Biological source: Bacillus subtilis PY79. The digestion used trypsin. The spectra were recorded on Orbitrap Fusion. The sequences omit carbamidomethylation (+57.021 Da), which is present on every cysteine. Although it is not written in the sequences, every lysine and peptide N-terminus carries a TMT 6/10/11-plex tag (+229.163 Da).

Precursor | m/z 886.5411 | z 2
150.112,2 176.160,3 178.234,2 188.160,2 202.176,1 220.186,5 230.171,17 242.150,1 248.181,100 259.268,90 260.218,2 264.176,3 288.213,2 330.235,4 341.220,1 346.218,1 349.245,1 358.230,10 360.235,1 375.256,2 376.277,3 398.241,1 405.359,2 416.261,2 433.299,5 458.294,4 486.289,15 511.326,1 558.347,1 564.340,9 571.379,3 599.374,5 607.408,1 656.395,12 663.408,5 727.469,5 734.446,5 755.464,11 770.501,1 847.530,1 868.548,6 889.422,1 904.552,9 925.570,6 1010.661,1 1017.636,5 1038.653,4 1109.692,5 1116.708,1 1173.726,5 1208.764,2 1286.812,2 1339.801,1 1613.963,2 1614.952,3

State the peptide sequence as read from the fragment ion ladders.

The precursor is at m/z 886.5411, its charge is 2+, and its neutral mass is 1771.068 Da.

Start at 19.018 (water plus a proton) and follow the y series from the C-terminus:
y1 376.277: +357.259 = K(+229.16)
y2 433.299: +57.022 = G
y3 564.340: +131.041 = M
y4 663.408: +99.068 = V
y5 734.446: +71.038 = A
y6 847.530: +113.084 = L/I
y7 904.552: +57.022 = G
y8 1017.636: +113.084 = L/I
y9 1116.708: +99.072 = V
y10 1173.726: +57.018 = G
y11 1286.812: +113.086 = L/I
Spacing between the final y ion and MH+: 485.26 = perhaps Q + Q, after taking off the terminal +229.16

b-ion series, N-terminus onward, starting at 1.007 (a proton):
b1 358.230: +357.223 = Q with the terminal +229.16
b2 486.289: +128.059 = Q
b3 599.374: +113.085 = L/I
b4 656.395: +57.021 = G
b5 755.464: +99.069 = V
b6 868.548: +113.084 = L/I
b7 925.570: +57.022 = G
b8 1038.653: +113.083 = L/I
b9 1109.692: +71.039 = A
b10 1208.764: +99.072 = V
b11 1339.801: +131.037 = M
End of the b ladder to MH+ - H2O: 414.26 = maybe G + K(+229.16); order not shown

With a calculated mass of 1771.080 Da, QQIGVIGLAVMGK is the matched peptide. Telling L from I takes more than these masses.

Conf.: 0.90
Identified fragments:
230.171  cleaved tag
242.150  internal GLA
330.235  a1+
341.220  internal GLAV
358.230  b1+
376.277  y1+
398.241  internal QIGV
433.299  y2+
458.294  a2+
486.289  b2+
564.340  y3+
571.379  a3+
599.374  b3+
656.395  b4+
663.408  y4+
727.469  a5+
734.446  y5+
755.464  b5+
847.530  y6+
868.548  b6+
904.552  y7+
925.570  b7+
1010.661  a8+
1017.636  y8+
1038.653  b8+
1109.692  b9+
1116.708  y9+
1173.726  y10+
1208.764  b10+
1286.812  y11+
1339.801  b11+